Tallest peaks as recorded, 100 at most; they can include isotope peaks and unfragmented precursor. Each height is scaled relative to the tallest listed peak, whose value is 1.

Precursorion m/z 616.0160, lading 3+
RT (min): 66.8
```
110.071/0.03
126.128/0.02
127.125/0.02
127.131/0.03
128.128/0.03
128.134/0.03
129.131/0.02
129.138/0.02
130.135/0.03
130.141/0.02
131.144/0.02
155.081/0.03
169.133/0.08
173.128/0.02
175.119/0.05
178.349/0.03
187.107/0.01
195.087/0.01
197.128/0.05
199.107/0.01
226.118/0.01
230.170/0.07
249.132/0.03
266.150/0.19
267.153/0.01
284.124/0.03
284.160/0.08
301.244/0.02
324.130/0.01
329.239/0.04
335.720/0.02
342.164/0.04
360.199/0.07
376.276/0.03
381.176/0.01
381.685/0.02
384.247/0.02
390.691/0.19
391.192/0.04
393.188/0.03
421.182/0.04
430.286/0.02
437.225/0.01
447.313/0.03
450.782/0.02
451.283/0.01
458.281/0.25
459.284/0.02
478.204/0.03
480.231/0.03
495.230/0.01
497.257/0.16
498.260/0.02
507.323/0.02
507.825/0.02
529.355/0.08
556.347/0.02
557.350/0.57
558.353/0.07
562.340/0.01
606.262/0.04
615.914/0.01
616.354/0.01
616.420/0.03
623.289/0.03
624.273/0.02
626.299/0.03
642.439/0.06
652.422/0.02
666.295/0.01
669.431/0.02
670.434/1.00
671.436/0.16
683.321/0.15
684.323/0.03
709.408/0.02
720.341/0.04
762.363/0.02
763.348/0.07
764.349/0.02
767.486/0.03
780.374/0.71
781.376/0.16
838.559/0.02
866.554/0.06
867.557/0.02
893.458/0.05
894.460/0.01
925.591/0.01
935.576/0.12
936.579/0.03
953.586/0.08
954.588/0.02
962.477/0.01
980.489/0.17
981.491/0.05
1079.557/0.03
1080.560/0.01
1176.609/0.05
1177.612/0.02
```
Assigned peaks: 175.12 y1 | 360.20 y3 | 497.26 y4 | 249.13 y4^2 | 626.30 y5 | 683.32 y6 | 342.16 y6^2 | 780.37 y7 | 390.69 y7^2 | 893.46 y8 | 980.49 y9 | 1079.56 y10 | 1176.61 y11 | 329.24 b1 | 458.28 b2 | 557.35 b3 | 670.43 b4 | 767.49 b5 | 866.55 b6 | 953.59 b7 | 480.23 y4-17 | 666.30 y6-17 | 762.36 y7-18 | 763.35 y7-17 | 381.69 y7-18^2 | 962.48 y9-18 | 652.42 b4-18 | 935.58 b7-18 | 301.24 a1 | 430.29 a2 | 529.36 a3 | 642.44 a4 | 838.56 a6 | 925.59 a7 | 155.08 int(PG) | 169.13 int(PV-28) | 187.11 int(VS) | 195.09 int(HG) | 197.13 int(PV) | 266.15 int(PVS-18) | 284.12 int(PGE) | 284.16 int(PVS) | 324.13 int(GEH) | 421.18 int(PGEH) | 478.20 int(PGEHG) | 606.26 int(PGEHGQ) | 110.07 immonium H | 230.17 cleaved tag | 126.13 tag reporter | 127.13 tag reporter | 127.13 tag reporter | 128.13 tag reporter | 128.13 tag reporter | 129.13 tag reporter | 129.14 tag reporter | 130.14 tag reporter | 130.14 tag reporter | 131.14 tag reporter | 267.15 int(PVS-18) isotope | 391.19 y7^2 isotope | 459.28 b2 isotope | 498.26 y4 isotope | 558.35 b3 isotope | 671.44 b4 isotope | 684.32 y6 isotope | 764.35 y7-17 isotope | 781.38 y7 isotope | 867.56 b6 isotope | 894.46 y8 isotope | 936.58 b7-18 isotope | 954.59 b7 isotope | 981.49 y9 isotope | 1080.56 y10 isotope | 1177.61 y11 isotope
Proposed peptide: [TMT6plex]-VEVLPVSLPGEHGQR 99%
PTMs: a TMT 6/10/11-plex tag on the N-terminus
Formula: C79[13C]4H137N22[15N]O24
Calculated mass: 1845.0311 Da
Bonds covered: 13 of 14
From protein: Fibronectin (Fn1, P11276)
Protein's organism: Mus musculus
Precursor neutral mass: 1845.026 Da
Order not fixed by the main ion series: G13-Q14

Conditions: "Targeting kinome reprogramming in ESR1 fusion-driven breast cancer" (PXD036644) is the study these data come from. The study's record names Homo sapiens and Mus musculus. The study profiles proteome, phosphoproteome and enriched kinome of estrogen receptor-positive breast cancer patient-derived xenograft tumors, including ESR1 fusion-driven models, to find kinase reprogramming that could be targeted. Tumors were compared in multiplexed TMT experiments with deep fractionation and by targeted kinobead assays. Recorded for this sample: material: patient-derived xenograft tumor; clinical group: ER-positive breast cancer; fraction: 05. The protease here was trypsin. Spectra from LTQ Orbitrap, fragmentation method HCD.